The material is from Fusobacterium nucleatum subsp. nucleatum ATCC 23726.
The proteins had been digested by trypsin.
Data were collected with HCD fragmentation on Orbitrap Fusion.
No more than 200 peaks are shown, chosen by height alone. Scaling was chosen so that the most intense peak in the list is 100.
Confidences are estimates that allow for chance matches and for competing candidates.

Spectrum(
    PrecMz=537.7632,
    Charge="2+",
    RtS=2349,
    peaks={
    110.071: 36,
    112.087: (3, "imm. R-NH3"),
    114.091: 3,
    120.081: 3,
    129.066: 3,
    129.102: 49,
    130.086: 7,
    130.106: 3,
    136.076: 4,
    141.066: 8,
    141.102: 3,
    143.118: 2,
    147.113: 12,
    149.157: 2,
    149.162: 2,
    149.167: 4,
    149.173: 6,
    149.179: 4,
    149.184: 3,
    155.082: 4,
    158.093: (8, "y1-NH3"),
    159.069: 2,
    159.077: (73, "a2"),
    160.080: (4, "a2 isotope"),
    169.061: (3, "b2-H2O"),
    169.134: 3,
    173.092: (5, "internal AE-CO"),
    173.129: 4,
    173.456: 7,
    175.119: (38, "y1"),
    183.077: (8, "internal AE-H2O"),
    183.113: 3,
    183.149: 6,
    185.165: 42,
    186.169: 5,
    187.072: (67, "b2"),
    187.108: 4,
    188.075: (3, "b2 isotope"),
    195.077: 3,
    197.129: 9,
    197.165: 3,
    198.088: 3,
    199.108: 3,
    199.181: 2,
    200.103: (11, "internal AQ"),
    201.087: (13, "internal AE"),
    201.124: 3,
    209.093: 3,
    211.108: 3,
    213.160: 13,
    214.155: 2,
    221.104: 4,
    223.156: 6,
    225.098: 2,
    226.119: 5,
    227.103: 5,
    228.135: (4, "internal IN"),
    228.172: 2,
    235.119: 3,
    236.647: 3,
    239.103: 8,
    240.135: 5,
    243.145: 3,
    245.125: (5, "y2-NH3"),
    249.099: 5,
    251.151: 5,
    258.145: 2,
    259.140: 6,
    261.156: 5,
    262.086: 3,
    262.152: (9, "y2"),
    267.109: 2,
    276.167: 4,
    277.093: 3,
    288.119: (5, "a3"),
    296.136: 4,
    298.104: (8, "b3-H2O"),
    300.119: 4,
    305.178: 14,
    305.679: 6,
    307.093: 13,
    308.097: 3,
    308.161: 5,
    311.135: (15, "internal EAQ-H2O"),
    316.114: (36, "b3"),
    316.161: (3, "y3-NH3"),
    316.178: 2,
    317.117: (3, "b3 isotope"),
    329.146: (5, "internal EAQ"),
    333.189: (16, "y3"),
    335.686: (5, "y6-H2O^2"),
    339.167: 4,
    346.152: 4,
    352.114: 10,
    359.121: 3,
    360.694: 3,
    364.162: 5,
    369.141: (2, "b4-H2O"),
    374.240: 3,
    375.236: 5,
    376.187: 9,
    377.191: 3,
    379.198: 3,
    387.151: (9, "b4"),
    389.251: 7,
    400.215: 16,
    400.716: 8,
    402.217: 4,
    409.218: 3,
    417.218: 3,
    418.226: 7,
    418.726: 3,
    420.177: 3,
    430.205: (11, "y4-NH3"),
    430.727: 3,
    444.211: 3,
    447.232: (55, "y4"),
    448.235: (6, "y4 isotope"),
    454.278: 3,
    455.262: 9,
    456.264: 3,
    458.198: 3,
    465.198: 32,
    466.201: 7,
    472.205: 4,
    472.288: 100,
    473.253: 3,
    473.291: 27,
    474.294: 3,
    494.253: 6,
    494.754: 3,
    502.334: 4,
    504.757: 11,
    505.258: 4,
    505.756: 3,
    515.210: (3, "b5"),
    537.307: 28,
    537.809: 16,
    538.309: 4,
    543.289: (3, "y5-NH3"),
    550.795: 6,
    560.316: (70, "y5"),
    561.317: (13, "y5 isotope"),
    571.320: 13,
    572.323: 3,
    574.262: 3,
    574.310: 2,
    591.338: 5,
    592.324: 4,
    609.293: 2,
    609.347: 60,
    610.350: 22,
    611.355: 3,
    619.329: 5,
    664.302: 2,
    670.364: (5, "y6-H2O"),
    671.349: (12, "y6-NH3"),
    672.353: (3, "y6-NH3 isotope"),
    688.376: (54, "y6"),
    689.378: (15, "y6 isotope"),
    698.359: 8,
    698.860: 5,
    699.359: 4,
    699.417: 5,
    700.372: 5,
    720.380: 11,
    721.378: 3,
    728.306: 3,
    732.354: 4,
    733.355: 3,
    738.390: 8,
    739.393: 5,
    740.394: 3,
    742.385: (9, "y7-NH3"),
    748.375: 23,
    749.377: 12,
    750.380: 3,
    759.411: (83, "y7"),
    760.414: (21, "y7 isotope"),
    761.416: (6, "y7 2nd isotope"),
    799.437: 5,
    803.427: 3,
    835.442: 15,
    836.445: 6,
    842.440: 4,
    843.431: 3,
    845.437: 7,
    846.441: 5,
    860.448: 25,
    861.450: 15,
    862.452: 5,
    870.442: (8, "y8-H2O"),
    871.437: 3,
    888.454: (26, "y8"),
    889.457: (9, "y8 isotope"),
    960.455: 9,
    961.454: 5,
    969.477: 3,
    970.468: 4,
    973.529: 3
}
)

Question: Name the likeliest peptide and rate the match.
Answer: DAEAQINASR
Assignment confidence: secure, 99%

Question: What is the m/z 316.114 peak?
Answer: Identity of m/z 316.114: b3 - the first 3 residues (DAE), charge 1+.